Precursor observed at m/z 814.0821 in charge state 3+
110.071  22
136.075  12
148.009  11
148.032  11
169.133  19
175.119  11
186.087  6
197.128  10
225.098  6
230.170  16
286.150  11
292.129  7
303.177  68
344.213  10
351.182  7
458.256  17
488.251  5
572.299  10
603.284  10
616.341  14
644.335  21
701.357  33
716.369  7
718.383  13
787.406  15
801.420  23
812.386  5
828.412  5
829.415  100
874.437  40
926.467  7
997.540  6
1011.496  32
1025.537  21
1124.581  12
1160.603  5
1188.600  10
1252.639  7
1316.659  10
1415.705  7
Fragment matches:
- 110.071: immonium H
- 136.075: immonium Y
- 169.133: int PV-CO
- 175.119: y1
- 186.087: int GQ
- 197.128: int PV
- 225.098: int HS
- 230.170: cleaved tag
- 286.150: y2-NH3
- 292.129: int YQ
- 303.177: y2
- 344.213: b1
- 458.256: b2
- 488.251: int QPVY
- 603.284: y5
- 616.341: a3
- 644.335: b3
- 701.357: b4
- 716.369: y6
- 787.406: y7
- 801.420: a5
- 812.386: b5-NH3
- 829.415: b5
- 874.437: y8
- 926.467: b6
- 997.540: a7
- 1011.496: y9
- 1025.537: b7
- 1124.581: y10
- 1160.603: a8
- 1188.600: b8
- 1252.639: y11
- 1316.659: b9
- 1415.705: y12
Leading candidate: (tmt)-NNWGQPVYQLHSAIGQDQR (confidence 99%)
Monoisotopic mass: 2439.2246 Da | Precursor mass error: -0.1 ppm | Matched intensity: 92% | Cleavages seen: 16 of 18 | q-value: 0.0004 | Taxon: Mus musculus | Order taken from the database: G15-D17

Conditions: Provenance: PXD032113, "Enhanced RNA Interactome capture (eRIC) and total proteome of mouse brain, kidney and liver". The material is from Mus musculus. Ex vivo enhanced RNA interactome capture (eRIC) was used to define the RNA-bound proteomes of mouse brain, kidney and liver, comparing UV-crosslinked organ cryosections with non-crosslinked controls and with the total proteome input. Experimental condition: strain: C57BL/6J; genotype: wild type. The enzyme used for digestion was trypsin. Instrument used: Orbitrap Fusion Lumos.